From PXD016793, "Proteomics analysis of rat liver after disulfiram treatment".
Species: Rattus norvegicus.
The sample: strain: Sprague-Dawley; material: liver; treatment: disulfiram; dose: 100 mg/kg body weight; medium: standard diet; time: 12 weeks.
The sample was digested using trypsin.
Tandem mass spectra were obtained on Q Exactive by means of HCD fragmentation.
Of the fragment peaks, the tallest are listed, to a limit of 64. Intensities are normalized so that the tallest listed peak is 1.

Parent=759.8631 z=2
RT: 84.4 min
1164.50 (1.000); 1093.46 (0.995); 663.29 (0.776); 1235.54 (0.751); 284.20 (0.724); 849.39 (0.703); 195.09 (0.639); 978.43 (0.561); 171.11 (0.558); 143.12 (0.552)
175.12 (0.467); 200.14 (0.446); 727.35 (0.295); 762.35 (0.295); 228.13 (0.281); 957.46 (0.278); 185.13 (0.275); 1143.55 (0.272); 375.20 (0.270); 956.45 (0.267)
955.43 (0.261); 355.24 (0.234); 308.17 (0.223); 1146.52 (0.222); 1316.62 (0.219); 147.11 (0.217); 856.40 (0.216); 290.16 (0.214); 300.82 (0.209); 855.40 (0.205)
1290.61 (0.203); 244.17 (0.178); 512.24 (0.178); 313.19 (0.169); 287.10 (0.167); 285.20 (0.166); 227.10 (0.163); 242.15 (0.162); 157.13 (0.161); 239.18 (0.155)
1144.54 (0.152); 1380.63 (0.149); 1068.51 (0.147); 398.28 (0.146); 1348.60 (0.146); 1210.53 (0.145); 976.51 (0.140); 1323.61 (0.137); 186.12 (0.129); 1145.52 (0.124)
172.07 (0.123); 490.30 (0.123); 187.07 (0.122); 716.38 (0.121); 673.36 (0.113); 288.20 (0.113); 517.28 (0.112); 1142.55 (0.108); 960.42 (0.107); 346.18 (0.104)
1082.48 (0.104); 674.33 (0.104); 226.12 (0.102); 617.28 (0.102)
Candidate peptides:
1. GILAADESVGT(+27.99)MGNR 85%
Modified residues: formylation on T11 | Formula: C61H103N19O24S | Error: -1.8 ppm | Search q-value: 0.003 | Organism: Rattus norvegicus | Measured neutral mass: 1517.712 Da
Annotated peaks:
1164.50 (1.000) (y11); 1093.46 (0.995) (y10); 663.29 (0.776) (y6); 1235.54 (0.751) (y12); 284.20 (0.724) (b3); 849.39 (0.703) (y8); 195.09 (0.639) (n/a); 978.43 (0.561) (y9); 171.11 (0.558) (b2); 143.12 (0.552) (a2)
175.12 (0.467) (y1); 200.14 (0.446) (n/a); 727.35 (0.295) (n/a); 762.35 (0.295) (y7); 228.13 (0.281) (n/a); 957.46 (0.278) (n/a); 185.13 (0.275) (internal-LA); 1143.55 (0.272) (n/a); 375.20 (0.270) (n/a); 956.45 (0.267) (n/a)
955.43 (0.261) (n/a); 355.24 (0.234) (b4); 308.17 (0.223) (n/a); 1146.52 (0.222) (n/a); 1316.62 (0.219) (n/a); 147.11 (0.217) (n/a); 856.40 (0.216) (n/a); 290.16 (0.214) (n/a); 300.82 (0.209) (n/a); 855.40 (0.205) (n/a)
1290.61 (0.203) (n/a); 244.17 (0.178) (n/a); 512.24 (0.178) (n/a); 313.19 (0.169) (n/a); 287.10 (0.167) (n/a); 285.20 (0.166) (n/a); 227.10 (0.163) (n/a); 242.15 (0.162) (n/a); 157.13 (0.161) (internal-LA-CO); 239.18 (0.155) (n/a)
1144.54 (0.152) (n/a); 1380.63 (0.149) (n/a); 1068.51 (0.147) (n/a); 398.28 (0.146) (n/a); 1348.60 (0.146) (n/a); 1210.53 (0.145) (n/a); 976.51 (0.140) (n/a); 1323.61 (0.137) (n/a); 186.12 (0.129) (n/a); 1145.52 (0.124) (n/a)
172.07 (0.123) (internal-GN); 490.30 (0.123) (n/a); 187.07 (0.122) (internal-AD); 716.38 (0.121) (n/a); 673.36 (0.113) (n/a); 288.20 (0.113) (n/a); 517.28 (0.112) (n/a); 1142.55 (0.108) (n/a); 960.42 (0.107) (y9-H2O); 346.18 (0.104) (y3)
1082.48 (0.104) (n/a); 674.33 (0.104) (n/a); 226.12 (0.102) (n/a); 617.28 (0.102) (n/a)